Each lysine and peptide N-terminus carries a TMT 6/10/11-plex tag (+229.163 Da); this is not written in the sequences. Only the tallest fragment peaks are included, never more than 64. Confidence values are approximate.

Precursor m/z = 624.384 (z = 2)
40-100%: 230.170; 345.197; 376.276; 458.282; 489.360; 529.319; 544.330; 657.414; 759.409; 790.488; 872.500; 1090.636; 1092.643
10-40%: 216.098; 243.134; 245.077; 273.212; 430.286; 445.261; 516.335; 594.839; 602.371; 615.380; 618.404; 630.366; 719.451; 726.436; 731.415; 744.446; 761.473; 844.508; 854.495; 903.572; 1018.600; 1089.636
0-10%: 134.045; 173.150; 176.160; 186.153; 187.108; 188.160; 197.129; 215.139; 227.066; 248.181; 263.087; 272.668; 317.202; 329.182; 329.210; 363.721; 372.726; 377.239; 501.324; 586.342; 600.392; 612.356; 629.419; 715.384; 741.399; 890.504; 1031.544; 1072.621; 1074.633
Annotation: 215.14: EL-CO internal; 230.17: tag ion; 243.13: EL internal; 317.20: a1+; 345.20: b1+; 376.28: y1+; 430.29: a2+; 458.28: b2+; 489.36: y2+; 501.32: a3+; 529.32: b3+; 600.39: y3-H2O+; 602.37: a4+; 612.36: b4-H2O+; 615.38: p-H2O++; 618.40: y3+; 630.37: b4+; 719.45: y4+; 731.42: a5+; 741.40: b5-H2O+; 759.41: b5+; 790.49: y5+; 872.50: b6+; 903.57: y6+
Possible peptides:
* DIATELK, firm
Calculated mass: 1246.7538 Da
Explained intensity: 53%
Bond coverage: 6 of 6
Measured neutral mass: 1246.753 Da
Residues the ladder does not order: none

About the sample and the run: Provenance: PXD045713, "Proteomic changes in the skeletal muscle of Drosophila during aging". The sample derives from Drosophila melanogaster. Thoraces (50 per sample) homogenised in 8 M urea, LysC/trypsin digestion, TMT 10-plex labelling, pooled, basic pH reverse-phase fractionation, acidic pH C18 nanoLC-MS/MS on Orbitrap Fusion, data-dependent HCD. The sample: run type: fraction series; strain: w1118; material: thorax (skeletal muscle), male; mixed conditions: age 1 week and 8 weeks; fraction: 12. Digest: trypsin. Tandem mass spectra were obtained on Orbitrap Fusion by means of HCD fragmentation.